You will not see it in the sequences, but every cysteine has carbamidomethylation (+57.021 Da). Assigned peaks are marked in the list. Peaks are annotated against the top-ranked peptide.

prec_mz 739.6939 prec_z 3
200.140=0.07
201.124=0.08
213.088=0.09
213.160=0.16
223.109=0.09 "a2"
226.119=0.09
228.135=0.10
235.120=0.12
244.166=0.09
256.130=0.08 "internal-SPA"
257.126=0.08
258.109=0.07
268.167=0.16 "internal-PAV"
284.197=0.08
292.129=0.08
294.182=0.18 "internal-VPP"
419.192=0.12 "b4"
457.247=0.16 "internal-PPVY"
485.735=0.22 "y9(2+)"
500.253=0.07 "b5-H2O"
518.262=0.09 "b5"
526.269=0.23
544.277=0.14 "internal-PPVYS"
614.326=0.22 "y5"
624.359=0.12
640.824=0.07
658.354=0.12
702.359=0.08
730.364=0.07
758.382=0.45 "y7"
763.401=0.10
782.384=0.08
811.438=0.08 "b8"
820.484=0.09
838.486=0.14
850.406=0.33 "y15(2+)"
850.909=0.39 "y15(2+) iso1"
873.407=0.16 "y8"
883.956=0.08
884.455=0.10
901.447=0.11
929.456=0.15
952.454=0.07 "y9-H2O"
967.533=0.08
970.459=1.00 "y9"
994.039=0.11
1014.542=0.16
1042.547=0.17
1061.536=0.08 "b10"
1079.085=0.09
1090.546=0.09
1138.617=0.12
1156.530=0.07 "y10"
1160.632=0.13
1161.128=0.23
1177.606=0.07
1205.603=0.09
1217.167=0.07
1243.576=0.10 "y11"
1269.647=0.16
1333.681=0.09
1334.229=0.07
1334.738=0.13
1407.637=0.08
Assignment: YSPAVPPVYSWPDGSPQVDR
Est. probability: 0.90
Alternatives: none found
Formula: C102H145N25O31
Precursor error: +2.7 ppm
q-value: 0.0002
Organism: Galleria mellonella
Measured neutral mass: 2216.060 Da
Order not fixed by the main ion series: Y1-A4, P6-V8, G14-S15, P16-R20

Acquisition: The sample was prepared from Galleria mellonella. The study asks whether wax worm (Galleria mellonella larva) saliva and its enzymes oxidize and depolymerize polyethylene. Saliva proteins were profiled by shotgun proteomics, and fractions from size exclusion and ion exchange chromatography were analysed to narrow down candidate oxidases. Proteins were proteolysed with trypsin. The peptides were measured on Q Exactive HF.